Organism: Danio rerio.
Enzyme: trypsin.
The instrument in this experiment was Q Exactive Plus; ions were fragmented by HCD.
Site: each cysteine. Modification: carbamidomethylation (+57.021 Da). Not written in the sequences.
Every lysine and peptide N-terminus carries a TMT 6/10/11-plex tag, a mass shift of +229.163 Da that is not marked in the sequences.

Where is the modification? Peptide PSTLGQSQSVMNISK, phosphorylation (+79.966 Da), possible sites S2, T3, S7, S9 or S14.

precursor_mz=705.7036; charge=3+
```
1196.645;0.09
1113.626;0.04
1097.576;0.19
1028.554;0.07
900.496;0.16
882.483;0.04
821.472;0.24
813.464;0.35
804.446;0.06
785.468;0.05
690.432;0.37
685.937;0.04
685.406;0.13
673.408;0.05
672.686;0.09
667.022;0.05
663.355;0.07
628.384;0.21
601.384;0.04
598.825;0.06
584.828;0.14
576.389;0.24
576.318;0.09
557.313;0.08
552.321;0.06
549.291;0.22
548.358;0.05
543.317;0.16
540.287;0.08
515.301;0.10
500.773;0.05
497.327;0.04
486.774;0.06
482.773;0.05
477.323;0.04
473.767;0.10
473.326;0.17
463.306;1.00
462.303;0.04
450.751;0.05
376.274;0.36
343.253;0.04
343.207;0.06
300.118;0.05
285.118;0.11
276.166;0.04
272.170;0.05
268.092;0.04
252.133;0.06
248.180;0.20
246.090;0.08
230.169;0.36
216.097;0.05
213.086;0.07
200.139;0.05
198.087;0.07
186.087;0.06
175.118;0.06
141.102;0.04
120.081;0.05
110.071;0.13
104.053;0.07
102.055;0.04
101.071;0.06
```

site: S9 | peptide: PSTLGQSQS[Phospho]VMNISK. The fragment evidence, b7 at 900.496 and b8 at 1028.554, agrees with S9 but not with S7. Localization to S9 is in line with y2 at 463.306, y4 at 690.432 and y5 at 821.472; localization to S14 is not. Agreement with b4 at 628.384, b6 at 813.464 and b7 at 900.496 is found for S9 but not for T3.

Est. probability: 0.99
Ion assignments:
- y1 +K, 376.274
- y2 +S, 463.306
- y3 +I, 576.389
- y4 +N, 690.432
- y5 +M, 821.472
- b3 +PST, 515.301
- b4 +L, 628.384
- b5 +G, 685.406
- b6 +Q, 813.464
- b7 +S, 900.496
- b8 +Q, 1028.554
- y4-NH3, 673.408
- y5-NH3, 804.446
- b7-H2O, 882.483
- b9-H3PO4, 1097.576
- b10-H3PO4, 1196.645
- a6, 785.468
- internal-GQ, 186.087
- internal-QS-H2O, 198.087
- internal-QS, 216.097
- internal-MN, 246.090
- Imm-Q, 101.071
- Imm-M, 104.053
- whole tag, 230.169